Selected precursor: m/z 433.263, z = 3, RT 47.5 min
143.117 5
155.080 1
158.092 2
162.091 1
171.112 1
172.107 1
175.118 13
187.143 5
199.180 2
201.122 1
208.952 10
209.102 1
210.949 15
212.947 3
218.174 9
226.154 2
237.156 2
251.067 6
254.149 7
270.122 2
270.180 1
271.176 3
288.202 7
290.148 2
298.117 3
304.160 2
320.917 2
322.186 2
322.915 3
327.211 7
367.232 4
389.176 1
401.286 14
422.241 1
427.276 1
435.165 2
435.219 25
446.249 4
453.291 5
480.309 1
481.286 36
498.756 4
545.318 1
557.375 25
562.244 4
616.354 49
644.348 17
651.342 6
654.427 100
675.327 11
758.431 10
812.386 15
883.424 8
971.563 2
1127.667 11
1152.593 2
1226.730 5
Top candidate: AVRPGYPK(+27.99)LIR - probable
Elemental formula: C60H100N18O14; Theoretical neutral mass: 1296.7666 Da; Explained intensity: 66%; Source protein: Vitronectin (VTN, P04004); Stretches of unproven order: P4-G5
Identified fragments:
a2: 143.117
PG internal: 155.080
y1-NH3: 158.092
b2: 171.112
y1: 175.118
PK(+27.99)-CO internal: 226.154
PK(+27.99) internal: 254.149
K(+27.99)L internal: 270.180
y2-NH3: 271.176
y2: 288.202
b3: 327.211
PK(+27.99)L internal: 367.232
y3: 401.286
a5: 453.291
b5: 481.286
y4: 557.375
a6: 616.354
b6: 644.348
y5: 654.427
y8: 971.563
y9: 1127.667
y10: 1226.730

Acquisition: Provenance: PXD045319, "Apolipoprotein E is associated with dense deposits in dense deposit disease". The sample analysed here came from Homo sapiens. Sample conditions: material: laser-microdissected glomeruli (FFPE kidney biopsy); clinical group: dense deposit disease. Peptides were generated by digestion with trypsin.